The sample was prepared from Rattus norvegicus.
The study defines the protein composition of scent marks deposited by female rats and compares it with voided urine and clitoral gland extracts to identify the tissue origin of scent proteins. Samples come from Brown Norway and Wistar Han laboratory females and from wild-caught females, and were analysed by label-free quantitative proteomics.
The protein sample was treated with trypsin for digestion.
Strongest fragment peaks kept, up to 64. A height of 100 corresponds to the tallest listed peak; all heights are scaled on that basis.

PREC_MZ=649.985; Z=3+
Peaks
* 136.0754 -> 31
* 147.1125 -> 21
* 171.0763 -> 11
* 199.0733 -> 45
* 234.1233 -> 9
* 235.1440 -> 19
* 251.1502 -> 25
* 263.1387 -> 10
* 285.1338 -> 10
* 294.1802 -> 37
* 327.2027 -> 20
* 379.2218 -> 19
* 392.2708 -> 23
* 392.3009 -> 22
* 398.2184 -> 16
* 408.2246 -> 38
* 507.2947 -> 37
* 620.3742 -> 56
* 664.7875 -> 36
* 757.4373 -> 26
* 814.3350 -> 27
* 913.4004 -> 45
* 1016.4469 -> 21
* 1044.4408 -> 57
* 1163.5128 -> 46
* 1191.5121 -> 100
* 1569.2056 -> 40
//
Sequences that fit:
* TDYDRYVMFHLVNFK | near certain, 99%
Modifications: none; Matched intensity: 88%; Bonds covered: 9 of 14; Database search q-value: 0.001; Neutral mass: 1946.933 Da; Order not shown by the fragments: T1-Y6
Fragment matches: 147.1125: y1 +K | 294.1802: y2 +F | 408.2246: y3 +N | 507.2947: y4 +V | 620.3742: y5 +L | 757.4373: y6 +H | 379.2218: y6++ | 814.3350: b6 | 913.4004: b7 +V | 1044.4408: b8 +M | 1191.5121: b9 +F | 664.7875: b10++ +H | 199.0733: b2-H2O | 1016.4469: a8 | 1163.5128: a9 | 235.1440: internal YV-CO | 251.1502: internal HL | 263.1387: internal YV | 285.1338: internal FH | 327.2027: internal LVN | 398.2184: internal FHL | 136.0754: Y immonium